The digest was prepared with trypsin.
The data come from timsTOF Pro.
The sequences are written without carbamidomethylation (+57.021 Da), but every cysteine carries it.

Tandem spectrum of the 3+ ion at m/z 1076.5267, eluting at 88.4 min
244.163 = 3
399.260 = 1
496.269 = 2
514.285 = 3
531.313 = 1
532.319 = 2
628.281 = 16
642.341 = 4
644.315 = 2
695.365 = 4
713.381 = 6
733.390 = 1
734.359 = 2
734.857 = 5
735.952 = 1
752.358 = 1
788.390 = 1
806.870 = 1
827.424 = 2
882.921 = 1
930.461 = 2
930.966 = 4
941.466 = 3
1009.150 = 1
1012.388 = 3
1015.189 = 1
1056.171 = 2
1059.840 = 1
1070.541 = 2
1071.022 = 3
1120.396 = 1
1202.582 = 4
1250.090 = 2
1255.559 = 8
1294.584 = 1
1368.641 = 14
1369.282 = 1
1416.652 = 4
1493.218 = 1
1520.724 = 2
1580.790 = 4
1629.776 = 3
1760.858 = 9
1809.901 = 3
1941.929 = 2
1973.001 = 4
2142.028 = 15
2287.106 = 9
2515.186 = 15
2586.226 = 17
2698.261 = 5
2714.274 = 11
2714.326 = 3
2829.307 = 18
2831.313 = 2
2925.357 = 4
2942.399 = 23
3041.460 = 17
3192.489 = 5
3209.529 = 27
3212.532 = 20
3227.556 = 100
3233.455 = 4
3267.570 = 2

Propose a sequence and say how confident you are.
- SVVLDQANNFQAMTQLVIPEGDHFVDDPK: confident

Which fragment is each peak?
y2 = 244.163 | b4 = 399.260 | b5 = 514.285 | y11^2 = 628.281 | b6 = 642.341 | b7-H2O = 695.365 | b7 = 713.381 | y13^2 = 734.359 | b8 = 827.424 | b9 = 941.466 | y11 = 1255.559 | y12 = 1368.641 | y14 = 1580.790 | b15-H2O = 1629.776 | b16 = 1760.858 | y16 = 1809.901 | b18 = 1973.001 | y20 = 2287.106 | y22 = 2515.186 | y23 = 2586.226 | y24 = 2714.274 | y25 = 2829.307 | y26-NH3 = 2925.357 | y26 = 2942.399 | y27 = 3041.460 | parent = 3227.556

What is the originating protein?
Complement C3 (LOC118939581, A0A8K9V090, Oncorhynchus mykiss), residues 76 to 104 (not unique: other genes encoding it, 7).

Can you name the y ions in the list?
y2, y11, y12, y13, y14, y16, y20, y22, y23, y24, y25, y26 and y27.

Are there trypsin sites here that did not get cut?
Missed sites: 0.